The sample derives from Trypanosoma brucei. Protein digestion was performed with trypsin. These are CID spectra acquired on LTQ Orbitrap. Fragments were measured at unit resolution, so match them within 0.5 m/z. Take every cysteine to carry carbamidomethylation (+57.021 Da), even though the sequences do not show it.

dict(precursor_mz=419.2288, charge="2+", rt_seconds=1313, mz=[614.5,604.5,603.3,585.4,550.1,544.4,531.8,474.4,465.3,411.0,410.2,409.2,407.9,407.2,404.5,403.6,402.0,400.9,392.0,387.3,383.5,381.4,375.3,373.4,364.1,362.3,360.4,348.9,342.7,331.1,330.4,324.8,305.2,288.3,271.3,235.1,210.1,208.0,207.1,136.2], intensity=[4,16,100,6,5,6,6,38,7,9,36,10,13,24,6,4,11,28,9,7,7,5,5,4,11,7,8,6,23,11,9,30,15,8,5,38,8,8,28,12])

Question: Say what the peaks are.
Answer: y2 +LR = 288.3 | y3 +V = 387.3 | y4 +S = 474.4 | y5 +E = 603.3 | b2 +AY = 235.1 | b3 +E = 364.1 | y5-H2O = 585.4 | a2 = 207.1 | prec-H2O++ = 410.2 | y5 isotope = 604.5

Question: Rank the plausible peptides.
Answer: {"AYESVLR": "95%"}

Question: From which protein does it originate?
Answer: Arginine N-methyltransferase, putative (Tb10.70.3860, Q38BP3), residues 132 to 138.

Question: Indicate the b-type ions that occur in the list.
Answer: b2 and b3.

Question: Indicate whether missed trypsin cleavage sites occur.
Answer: No missed sites.